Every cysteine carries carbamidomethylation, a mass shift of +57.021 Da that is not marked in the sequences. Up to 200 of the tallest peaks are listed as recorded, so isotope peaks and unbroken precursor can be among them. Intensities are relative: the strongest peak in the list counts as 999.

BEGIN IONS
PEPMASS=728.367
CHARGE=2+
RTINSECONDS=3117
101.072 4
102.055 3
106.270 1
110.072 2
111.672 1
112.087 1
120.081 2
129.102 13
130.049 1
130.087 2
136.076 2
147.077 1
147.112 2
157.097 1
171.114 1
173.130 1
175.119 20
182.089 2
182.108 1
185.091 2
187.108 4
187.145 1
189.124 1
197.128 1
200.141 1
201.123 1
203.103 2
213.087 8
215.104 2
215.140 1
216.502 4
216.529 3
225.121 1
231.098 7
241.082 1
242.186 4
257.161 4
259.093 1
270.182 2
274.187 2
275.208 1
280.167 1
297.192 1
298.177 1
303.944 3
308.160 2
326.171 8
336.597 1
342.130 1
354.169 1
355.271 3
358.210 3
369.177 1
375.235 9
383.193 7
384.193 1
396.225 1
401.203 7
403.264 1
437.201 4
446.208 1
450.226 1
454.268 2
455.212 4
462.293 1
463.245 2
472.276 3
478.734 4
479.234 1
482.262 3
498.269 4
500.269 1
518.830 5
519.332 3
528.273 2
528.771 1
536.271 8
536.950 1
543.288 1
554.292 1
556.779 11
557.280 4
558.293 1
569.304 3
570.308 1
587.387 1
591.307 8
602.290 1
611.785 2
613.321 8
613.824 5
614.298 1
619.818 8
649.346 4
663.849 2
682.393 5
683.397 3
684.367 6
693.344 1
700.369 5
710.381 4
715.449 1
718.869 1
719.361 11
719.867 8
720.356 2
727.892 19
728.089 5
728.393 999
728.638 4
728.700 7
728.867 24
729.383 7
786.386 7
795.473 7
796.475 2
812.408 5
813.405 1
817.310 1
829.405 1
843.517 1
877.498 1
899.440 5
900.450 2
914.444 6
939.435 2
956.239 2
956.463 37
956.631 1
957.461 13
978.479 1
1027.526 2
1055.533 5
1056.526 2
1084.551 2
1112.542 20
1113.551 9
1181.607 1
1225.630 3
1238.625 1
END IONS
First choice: ETIGVGSYSVCKR
Probability correct: 99%
Modifications: only the fixed ones
Monoisotopic mass: 1454.7188 Da
Matched intensity: 18%
Bond coverage: 10 of 12
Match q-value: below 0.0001
Organism: Mus musculus
Order taken from the database: S9-V10, C11-K12
Peak labels: 175.119 -> y1, 463.245 -> y3, 649.346 -> y5, 812.408 -> y6, 899.440 -> y7, 450.226 -> y7 2+, 956.463 -> y8, 478.734 -> y8 2+, 1055.533 -> y9, 528.273 -> y9 2+, 1112.542 -> y10, 556.779 -> y10 2+, 1225.630 -> y11, 613.321 -> y11 2+, 663.849 -> y12 2+, 231.098 -> b2, 401.203 -> b4, 500.269 -> b5, 939.435 -> y8-NH3, 213.087 -> b2-H2O, 326.171 -> b3-H2O, 383.193 -> b4-H2O, 482.262 -> b5-H2O, 102.055 -> a1, 203.103 -> a2, 472.276 -> a5, 719.361 -> precursor-H2O 2+, 129.102 -> int GV-CO, 157.097 -> int GV, 171.114 -> int IG, 187.108 -> int SV, 187.145 -> int TI-CO, 197.128 -> int TI-H2O, 215.140 -> int TI, 270.182 -> int IGV, 437.201 -> int SYSV, 112.087 -> imm(R-NH3), 136.076 -> imm(Y), 384.193 -> b4-H2O isotope, 479.234 -> y8 2+ isotope, 528.771 -> y9 2+ isotope, 557.280 -> y10 2+ isotope, 613.824 -> y11 2+ isotope, 719.867 -> precursor-H2O 2+ isotope, 813.405 -> y6 isotope, 900.450 -> y7 isotope, 957.461 -> y8 isotope, 1113.551 -> y10 isotope
Probable second peptide in the scan: AFGPGLQGGNAGSPAR/2 at m/z 728.87, with 786.386 -> y9, 914.444 -> y10, 1027.526 -> y11, 1084.551 -> y12, 1181.607 -> y13, 1238.625 -> y14

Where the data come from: Sample species: Mus musculus. Experimental condition: genotype: wild type; health: healthy. Proteolysis: trypsin. Spectra from Q Exactive HF-X, fragmentation method HCD.